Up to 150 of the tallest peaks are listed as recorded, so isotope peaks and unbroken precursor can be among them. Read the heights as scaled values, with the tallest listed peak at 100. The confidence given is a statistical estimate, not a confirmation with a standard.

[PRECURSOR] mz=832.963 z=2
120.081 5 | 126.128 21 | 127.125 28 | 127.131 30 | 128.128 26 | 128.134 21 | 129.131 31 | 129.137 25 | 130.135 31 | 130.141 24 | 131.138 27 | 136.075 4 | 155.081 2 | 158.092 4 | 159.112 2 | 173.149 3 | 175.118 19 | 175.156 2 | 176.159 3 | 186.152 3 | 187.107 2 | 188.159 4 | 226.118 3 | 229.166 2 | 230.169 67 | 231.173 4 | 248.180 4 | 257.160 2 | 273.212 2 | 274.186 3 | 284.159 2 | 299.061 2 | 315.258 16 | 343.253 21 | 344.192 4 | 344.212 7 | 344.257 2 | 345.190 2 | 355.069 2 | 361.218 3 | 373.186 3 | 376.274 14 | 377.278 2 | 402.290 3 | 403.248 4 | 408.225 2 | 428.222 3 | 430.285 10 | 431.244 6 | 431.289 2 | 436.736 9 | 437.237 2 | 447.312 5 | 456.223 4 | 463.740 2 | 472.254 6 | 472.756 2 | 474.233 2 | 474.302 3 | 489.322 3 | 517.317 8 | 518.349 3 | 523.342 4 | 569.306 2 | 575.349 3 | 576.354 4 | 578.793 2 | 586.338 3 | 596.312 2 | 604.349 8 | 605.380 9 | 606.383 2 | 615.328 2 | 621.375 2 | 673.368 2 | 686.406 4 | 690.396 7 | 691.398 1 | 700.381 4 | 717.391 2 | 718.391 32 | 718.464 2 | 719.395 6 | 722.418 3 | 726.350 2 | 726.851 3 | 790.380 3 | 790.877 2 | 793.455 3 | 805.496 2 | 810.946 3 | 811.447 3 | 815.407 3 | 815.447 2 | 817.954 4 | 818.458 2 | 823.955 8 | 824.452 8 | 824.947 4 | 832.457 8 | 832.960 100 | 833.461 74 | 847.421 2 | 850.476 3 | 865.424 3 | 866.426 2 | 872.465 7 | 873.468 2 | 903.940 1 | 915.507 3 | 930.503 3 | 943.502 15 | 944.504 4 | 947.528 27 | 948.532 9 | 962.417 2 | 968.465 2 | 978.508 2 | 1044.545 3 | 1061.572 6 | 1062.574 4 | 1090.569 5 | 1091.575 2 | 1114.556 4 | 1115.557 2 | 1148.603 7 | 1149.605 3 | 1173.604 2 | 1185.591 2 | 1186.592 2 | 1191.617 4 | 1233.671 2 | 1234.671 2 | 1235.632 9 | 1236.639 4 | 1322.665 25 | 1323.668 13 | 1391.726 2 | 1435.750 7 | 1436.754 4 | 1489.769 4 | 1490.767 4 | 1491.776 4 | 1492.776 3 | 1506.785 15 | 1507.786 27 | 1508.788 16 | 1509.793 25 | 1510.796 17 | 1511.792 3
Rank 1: (+229.16)-LSSSNPGAFTLSVR
Confidence: secure, 99%
PTMs: a TMT 6/10/11-plex tag on the N-terminus; Bonds covered: 13 of 13; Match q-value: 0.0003; Protein match: Tyrosine-protein phosphatase corkscrew (csw, P29349); Species: Drosophila melanogaster; Precursor neutral mass: 1663.911 Da
Assignments: 832.960 parent^2, 833.461 parent^2 13C, 230.169 whole tag, 718.391 b5, 130.135 reporter, 129.131 reporter, 127.131 reporter, 127.125 reporter, 131.138 reporter, 947.528 y9, 128.128 reporter, 129.137 reporter, 1322.665 y13, 130.141 reporter, 126.128 reporter, 128.134 reporter, 343.253 b1, 175.118 y1, 315.258 a1, 943.502 b8, 1323.668 y13 13C, 430.285 b2, 948.532 y9 13C, 1235.632 y12, 604.349 b4, 823.955 parent-H2O^2, 517.317 b3, 824.452 parent-H2O^2 13C, 690.396 a5, 1148.603 y11, 872.465 b7, 719.395 b5 13C, 1061.572 y10, 1090.569 b9, 120.081 immonium F, 944.504 b8 13C, 700.381 b5-H2O, 576.354 a4, 344.192 y3-NH3, 231.173 whole tag 13C, 1236.639 y12 13C, 1191.617 b10, 1062.574 a9, 158.092 y1-NH3, 824.947 parent-H2O^2 13C2, 361.218 y3, 474.302 y4, 915.507 a8, 722.418 y6, 850.476 y8, 226.118 int PGA, 489.322 a3, 586.338 b4-H2O, 930.503 y9-NH3, 793.455 y7, 1149.605 y11 13C, 1044.545 y10-NH3, 575.349 y5, 402.290 a2, 373.186 int PGAF, 274.186 y2, 159.112 int SV-CO, 873.468 b7 13C, 474.233 int PGAFT, 187.107 int SV, 815.447 b6, 155.081 int PG, 1173.604 b10-H2O, 1091.575 b9 13C, 344.257 b1 13C, 1391.726 b12, 257.160 y2-NH3, 431.289 b2 13C, 691.398 a5 13C
Another precursor seems to contribute: (+229.16)-NSPSYSLYFK(+229.16), charge 2, m/z 832.46; its peaks: 376.274 y1, 431.244 b2, 523.342 y2, 615.328 b4, 686.406 y3, 865.424 b6, 978.508 b7, 1233.671 y8

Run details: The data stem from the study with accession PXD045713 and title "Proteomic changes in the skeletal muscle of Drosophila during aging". Biological source: Drosophila melanogaster. Sample conditions: run type: fraction series; strain: w1118; material: thorax (skeletal muscle), male; mixed conditions: age 1 week and 8 weeks; fraction: 3. Cleavage enzyme: trypsin. The mass spectrometer used was Orbitrap Fusion, with HCD as the fragmentation method.